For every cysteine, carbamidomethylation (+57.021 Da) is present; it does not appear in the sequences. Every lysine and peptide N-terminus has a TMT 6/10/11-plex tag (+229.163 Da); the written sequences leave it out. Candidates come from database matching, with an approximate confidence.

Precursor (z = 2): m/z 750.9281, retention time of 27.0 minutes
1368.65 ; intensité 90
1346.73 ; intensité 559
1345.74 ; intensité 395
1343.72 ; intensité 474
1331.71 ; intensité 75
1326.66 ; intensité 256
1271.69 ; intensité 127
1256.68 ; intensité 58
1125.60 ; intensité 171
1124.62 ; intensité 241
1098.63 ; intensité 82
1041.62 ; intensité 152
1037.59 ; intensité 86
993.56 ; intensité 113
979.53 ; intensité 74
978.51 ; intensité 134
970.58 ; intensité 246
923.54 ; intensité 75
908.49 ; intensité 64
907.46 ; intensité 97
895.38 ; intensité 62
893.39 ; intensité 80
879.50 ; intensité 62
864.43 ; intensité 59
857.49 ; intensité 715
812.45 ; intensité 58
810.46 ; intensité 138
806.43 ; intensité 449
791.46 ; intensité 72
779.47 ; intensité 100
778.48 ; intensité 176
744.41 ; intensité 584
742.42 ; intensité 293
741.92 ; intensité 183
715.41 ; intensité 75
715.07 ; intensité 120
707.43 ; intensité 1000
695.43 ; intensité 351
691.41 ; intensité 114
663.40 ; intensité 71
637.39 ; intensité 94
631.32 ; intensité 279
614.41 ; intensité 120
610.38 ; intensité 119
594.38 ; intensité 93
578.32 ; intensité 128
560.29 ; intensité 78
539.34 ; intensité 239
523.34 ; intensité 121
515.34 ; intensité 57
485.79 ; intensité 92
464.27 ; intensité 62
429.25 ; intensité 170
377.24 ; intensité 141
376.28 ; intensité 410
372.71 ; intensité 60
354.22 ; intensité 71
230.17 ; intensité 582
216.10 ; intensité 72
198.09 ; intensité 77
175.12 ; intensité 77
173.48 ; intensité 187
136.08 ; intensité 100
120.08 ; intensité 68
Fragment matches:
| m/z | ion |
|---|---|
| 120.08 | immonium F |
| 230.17 | tag ion |
| 376.28 | y1 |
| 377.24 | b1 |
| 464.27 | b2 |
| 523.34 | y2 |
| 578.32 | b3 |
| 594.38 | y3 |
| 663.40 | a4 |
| 691.41 | b4 |
| 695.43 | y4 |
| 741.92 | prec-H2O++ |
| 742.42 | prec-NH3++ |
| 806.43 | b5 |
| 810.46 | y5 |
| 923.54 | y6 |
| 978.51 | b7 |
| 1037.59 | y7 |
| 1124.62 | y8 |
Match: FSNLDTAFK, probability 0.99
Elemental formula: C64[13C]8H111N13[15N]2O19; Calculated mass: 1499.8390 Da; Intensity explained: 32%; Bond coverage: 8 of 8; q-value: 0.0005; Protein: DUF1421 domain-containing protein (CHLRE_13g590650v5, A0A2K3D123); Residues: 138-146; Protein's organism: Chlamydomonas reinhardtii; Precursor neutral mass: 1499.842 Da; Order not fixed by the main ion series: none

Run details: Material from Chlamydomonas reinhardtii was analysed. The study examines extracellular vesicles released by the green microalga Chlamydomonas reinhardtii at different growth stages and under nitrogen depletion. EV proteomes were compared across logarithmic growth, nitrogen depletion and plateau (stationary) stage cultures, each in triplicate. Experimental condition: material: extracellular vesicles from culture medium. Protease used: trypsin. The peptide ions were fragmented by HCD; the mass spectrometer was Orbitrap Fusion.